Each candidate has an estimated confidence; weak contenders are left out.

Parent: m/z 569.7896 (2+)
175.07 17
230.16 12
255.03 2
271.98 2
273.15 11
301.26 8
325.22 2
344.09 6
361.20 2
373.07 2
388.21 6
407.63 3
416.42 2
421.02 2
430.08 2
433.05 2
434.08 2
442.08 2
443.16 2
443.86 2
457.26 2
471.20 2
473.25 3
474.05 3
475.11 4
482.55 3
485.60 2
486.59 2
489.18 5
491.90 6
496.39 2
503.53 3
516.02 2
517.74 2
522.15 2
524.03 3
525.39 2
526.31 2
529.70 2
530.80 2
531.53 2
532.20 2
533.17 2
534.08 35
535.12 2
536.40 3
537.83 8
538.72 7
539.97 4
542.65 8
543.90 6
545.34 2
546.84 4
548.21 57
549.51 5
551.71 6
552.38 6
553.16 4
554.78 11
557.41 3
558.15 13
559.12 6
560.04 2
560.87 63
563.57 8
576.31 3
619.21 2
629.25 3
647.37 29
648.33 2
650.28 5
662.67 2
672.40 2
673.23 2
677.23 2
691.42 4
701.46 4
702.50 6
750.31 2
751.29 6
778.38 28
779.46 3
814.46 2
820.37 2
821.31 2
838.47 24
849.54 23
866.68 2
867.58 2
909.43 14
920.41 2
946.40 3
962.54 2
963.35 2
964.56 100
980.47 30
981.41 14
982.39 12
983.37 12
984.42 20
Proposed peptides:
* [TMT6plex]-ASTSAMADR | secure
Modifications: a TMT 6/10/11-plex tag on the N-terminus | Chemical formula: C42[13C]4H80N13[15N]O17S | Share of listed intensity explained: 40% | Backbone bonds with an ion: 8 of 8 | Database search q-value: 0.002 | Source protein: Cathepsin Z (CTSZ, Q9UBR2) | Species: Homo sapiens | Neutral mass: 1137.565 Da | Specificity: one end was not made by the enzyme | Order not fixed by the main ion series: none
Fragment assignments:
- 175.07: y1
- 301.26: b1
- 388.21: b2
- 545.34: y5-H2O
- 560.87: p-H2O^2+
- 576.31: b4
- 647.37: b5
- 648.33: b5 isotope
- 650.28: y6
- 778.38: b6
- 779.46: b6 isotope
- 820.37: y8-H2O
- 838.47: y8
- 849.54: b7
- 964.56: b8

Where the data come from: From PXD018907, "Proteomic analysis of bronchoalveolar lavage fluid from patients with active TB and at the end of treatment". Material from Homo sapiens was analysed. BALF supernatant filtered, concentrated, albumin/IgG depleted, acetone precipitated, FASP trypsin digestion, TMT 10-plex labelling, pooled, C18 StageTip high-pH fractionation (10 fractions); nanoLC C18, Orbitrap Fusion Lumos, positive DDA SPS-MS3. The sample: material: bronchoalveolar lavage fluid supernatant; mixed groups: active TB pretreatment and end of treatment in one TMT set; extract: albumin and IgG depleted, C18 StageTip fractionated peptides; fraction: fraction 2. The protease used was trypsin. Mass spectrometer: Orbitrap Fusion Lumos. Fragmentation method: CID. Fragments were measured at unit resolution, so match them within 0.5 m/z.